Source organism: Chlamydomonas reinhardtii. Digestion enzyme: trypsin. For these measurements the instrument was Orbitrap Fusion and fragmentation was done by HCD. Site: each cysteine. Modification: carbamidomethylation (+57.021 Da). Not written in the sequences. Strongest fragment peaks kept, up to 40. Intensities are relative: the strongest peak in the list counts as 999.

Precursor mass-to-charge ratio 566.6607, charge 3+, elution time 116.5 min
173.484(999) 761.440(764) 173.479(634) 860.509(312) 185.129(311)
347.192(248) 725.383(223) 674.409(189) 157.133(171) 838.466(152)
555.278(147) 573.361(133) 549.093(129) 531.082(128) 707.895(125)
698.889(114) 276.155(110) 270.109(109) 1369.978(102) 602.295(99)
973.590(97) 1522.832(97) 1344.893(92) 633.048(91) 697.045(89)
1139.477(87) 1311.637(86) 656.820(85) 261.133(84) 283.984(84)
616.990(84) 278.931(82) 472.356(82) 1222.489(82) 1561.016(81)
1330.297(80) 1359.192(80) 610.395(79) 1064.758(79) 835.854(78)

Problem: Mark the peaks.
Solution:
- a2, 157.133
- b2, 185.129
- int. PDG, 270.109
- y2, 276.155
- y3, 347.192
- int. PDGTAL, 555.278
- y5, 573.361
- y6, 674.409
- y14-18(2+), 698.889
- y14(2+), 707.895
- b8, 725.383
- y7, 761.440
- b9, 838.466
- y8, 860.509
- y9, 973.590

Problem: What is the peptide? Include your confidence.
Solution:
1) LAVPDGTALVSTLLAEK - near certain, 99%